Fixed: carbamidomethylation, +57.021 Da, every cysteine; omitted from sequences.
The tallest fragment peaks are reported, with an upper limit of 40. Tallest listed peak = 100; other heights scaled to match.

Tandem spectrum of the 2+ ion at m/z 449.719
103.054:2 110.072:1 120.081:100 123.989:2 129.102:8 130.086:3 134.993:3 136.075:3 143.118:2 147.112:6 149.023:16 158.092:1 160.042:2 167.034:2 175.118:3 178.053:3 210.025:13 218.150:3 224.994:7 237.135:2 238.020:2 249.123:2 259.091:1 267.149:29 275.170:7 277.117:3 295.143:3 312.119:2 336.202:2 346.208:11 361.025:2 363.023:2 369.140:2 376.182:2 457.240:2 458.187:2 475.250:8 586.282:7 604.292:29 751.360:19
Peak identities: y1 +K at 147.112, y2 +A at 218.150, y3 +G at 275.170, y4 +A at 346.208, y5 +Q[Deamidated] at 475.250, y6 +E at 604.292, y7 +F at 751.360, y7^2 at 376.182, b2 +FF at 295.143, y1-H2O at 129.102, y1-NH3 at 130.086, y6-H2O at 586.282, a2 at 267.149, int. FE-CO at 249.123, int. EQ[Deamidated] at 259.091, int. FE at 277.117, imm F at 120.081
Peptide: FFEQ[Deamidated]AGAK
Match probability: 99%
Intensity explained: 75% | Bonds covered: 7 of 7 | From protein: Glutamate dehydrogenase, mitochondrial (gluD, Q54KB7) | Protein positions: 273-280 | Organism: Dictyostelium discoideum | Precursor neutral mass: 897.423 Da | Residues the ladder does not order: none

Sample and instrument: Species listed for the study: Dictyostelium discoideum and Salmonella enterica subsp. enterica serovar Typhimurium str. 14028S. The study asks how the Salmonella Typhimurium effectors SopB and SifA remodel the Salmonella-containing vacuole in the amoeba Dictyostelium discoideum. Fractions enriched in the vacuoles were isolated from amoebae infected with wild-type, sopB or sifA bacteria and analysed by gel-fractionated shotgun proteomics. Recorded for this sample: fraction: gel slice 5. The digesting enzyme was trypsin. The spectra come from Q Exactive, and fragmentation was by HCD.